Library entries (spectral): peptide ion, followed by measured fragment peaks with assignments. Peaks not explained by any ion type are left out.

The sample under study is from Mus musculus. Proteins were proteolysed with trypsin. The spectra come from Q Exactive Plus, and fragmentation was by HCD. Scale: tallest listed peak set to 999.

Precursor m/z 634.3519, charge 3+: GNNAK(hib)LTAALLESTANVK
102.055 / 147 = imm(E),
129.102 / 173 = y1-H2O,
147.113 / 275 = y1,
172.072 / 128 = b2,
186.087 / 130 = internal-NA,
187.144 / 218 = internal-LT-CO,
197.129 / 91 = internal-LT-H2O,
199.180 / 161 = internal-LL-CO,
215.139 / 274 = internal-LT,
227.174 / 96 = internal-LL,
243.134 / 184 = internal-LE,
244.132 / 109 = internal-TAA,
246.181 / 158 = y2,
286.114 / 88 = b3,
287.136 / 98 = internal-TAN,
343.199 / 112 = y3-NH3,
357.153 / 100 = b4,
360.225 / 274 = y3,
374.170 / 129 = internal-STAN,
384.209 / 99 = b7-H2O(2+),
400.220 / 124 = internal-NAK(hib),
419.729 / 290 = b8-H2O(2+),
431.260 / 271 = y4,
532.308 / 254 = y5,
543.291 / 103 = a5,
571.289 / 111 = b5,
619.343 / 808 = y6,
730.373 / 180 = y7-H2O,
748.386 / 999 = y7,
838.446 / 129 = b8-H2O,
839.438 / 203 = b8-NH3,
856.455 / 219 = b8,
861.468 / 655 = y8,
909.479 / 155 = b9-H2O,
910.466 / 243 = b9-NH3,
927.495 / 273 = b9,
974.561 / 130 = y9,
1045.599 / 121 = y10
Assignment confidence: good, 90%

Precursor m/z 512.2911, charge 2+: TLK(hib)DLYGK
129.103 / 105 = y1-H2O,
130.087 / 47 = y1-NH3,
136.076 / 83 = imm(Y),
147.113 / 72 = y1,
186.124 / 48 = y2-H2O,
187.107 / 16 = y2-NH3,
187.145 / 999 = a2,
201.123 / 22 = internal-DL-CO,
204.135 / 242 = y2,
215.140 / 62 = b2,
229.118 / 20 = internal-DL,
328.224 / 13 = internal-LK(hib),
330.167 / 143 = internal-K(hib)D,
367.198 / 206 = y3,
392.182 / 10 = internal-DLY,
396.219 / 11 = y6-H2O(2+),
405.225 / 15 = y6(2+),
411.261 / 11 = b3-H2O,
429.270 / 23 = b3,
443.251 / 240 = internal-LK(hib)D,
461.767 / 26 = y7(2+),
480.283 / 122 = y4,
544.301 / 15 = b4,
595.311 / 182 = y5,
606.318 / 21 = internal-K(hib)DLY,
791.430 / 51 = y6-H2O,
809.444 / 338 = y6,
922.525 / 37 = y7
Assignment confidence: good, 90%

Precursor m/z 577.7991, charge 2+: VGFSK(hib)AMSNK
120.081 / 999 = imm(F),
129.103 / 473 = a2,
130.086 / 131 = y1-NH3,
147.113 / 157 = y1,
157.097 / 178 = b2,
177.102 / 133 = internal-GF-CO,
202.083 / 344 = internal-SN,
205.097 / 82 = internal-GF,
261.156 / 180 = y2,
284.163 / 102 = internal-SK(hib)-H2O,
302.171 / 138 = internal-SK(hib),
348.190 / 249 = y3,
373.209 / 202 = internal-SK(hib)A,
479.229 / 267 = y4,
532.253 / 288 = y5-H2O,
550.265 / 875 = y5,
764.400 / 262 = y6,
833.425 / 86 = y7-H2O,
851.432 / 447 = y7,
1055.521 / 349 = y9
Assignment confidence: good, 90%